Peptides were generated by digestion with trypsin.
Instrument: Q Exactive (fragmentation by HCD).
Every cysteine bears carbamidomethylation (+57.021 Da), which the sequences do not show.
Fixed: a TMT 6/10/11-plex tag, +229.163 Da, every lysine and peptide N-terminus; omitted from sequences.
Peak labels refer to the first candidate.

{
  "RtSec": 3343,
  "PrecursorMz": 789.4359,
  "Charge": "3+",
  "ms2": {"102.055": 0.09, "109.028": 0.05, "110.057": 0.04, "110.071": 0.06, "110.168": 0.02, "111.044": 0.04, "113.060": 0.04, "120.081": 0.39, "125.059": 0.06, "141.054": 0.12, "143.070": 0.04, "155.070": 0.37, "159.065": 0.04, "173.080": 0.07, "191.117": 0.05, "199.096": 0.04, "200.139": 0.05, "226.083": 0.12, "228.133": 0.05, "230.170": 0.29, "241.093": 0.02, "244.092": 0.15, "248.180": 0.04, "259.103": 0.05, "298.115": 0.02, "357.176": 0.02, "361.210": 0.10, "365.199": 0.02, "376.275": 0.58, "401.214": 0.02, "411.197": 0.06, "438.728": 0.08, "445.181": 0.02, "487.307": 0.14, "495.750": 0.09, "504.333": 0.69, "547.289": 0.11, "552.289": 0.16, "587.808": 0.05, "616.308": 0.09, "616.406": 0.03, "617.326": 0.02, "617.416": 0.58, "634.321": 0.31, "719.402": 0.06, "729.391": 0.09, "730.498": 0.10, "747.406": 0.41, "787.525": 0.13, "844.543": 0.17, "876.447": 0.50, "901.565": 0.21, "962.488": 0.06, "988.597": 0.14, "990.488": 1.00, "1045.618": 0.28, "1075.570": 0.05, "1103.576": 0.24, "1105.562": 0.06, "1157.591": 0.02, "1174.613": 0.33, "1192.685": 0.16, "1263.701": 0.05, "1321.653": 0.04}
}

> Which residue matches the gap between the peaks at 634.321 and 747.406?
For a gap of 113.085, the match is leucine or isoleucine (L/I), with residue mass 113.084.

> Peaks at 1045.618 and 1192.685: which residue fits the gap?
The difference is 147.067, which corresponds to phenylalanine (F), residue mass 147.068.

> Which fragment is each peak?
y1 at 376.275, y2 at 504.333, y3 at 617.416, y4 at 730.498, y5 at 787.525, y6 at 844.543, y7 at 901.565, y8 at 988.597, y9 at 1045.618, y10 at 1192.685, b1 at 361.210, b2 at 547.289, b3 at 634.321, b4 at 747.406, b5 at 876.447, b6 at 990.488, b7 at 1103.576, b8 at 1174.613, y2-NH3 at 487.307, b3-H2O at 616.308, b4-H2O at 729.391, b8-NH3 at 1157.591, internal NI-CO at 200.139, internal EN-H2O at 226.083, internal NI at 228.133, internal EN at 244.092, internal GSGG at 259.103, internal IEN at 357.176, imm. E at 102.055, imm. F at 120.081, whole tag at 230.170

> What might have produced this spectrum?
MWSIENIAFGSGGGLLQK (confidence 0.99)

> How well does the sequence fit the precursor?
The computed m/z is 789.4363; the error is therefore -0.5 ppm.

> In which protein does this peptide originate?
Nicotinamide phosphoribosyltransferase (NAMPT, P43490), residues 372 to 389.

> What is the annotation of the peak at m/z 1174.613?
m/z 1174.613, ion b8, the first 8 residues (MWSIENIA), charge 1+.

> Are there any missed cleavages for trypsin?
No.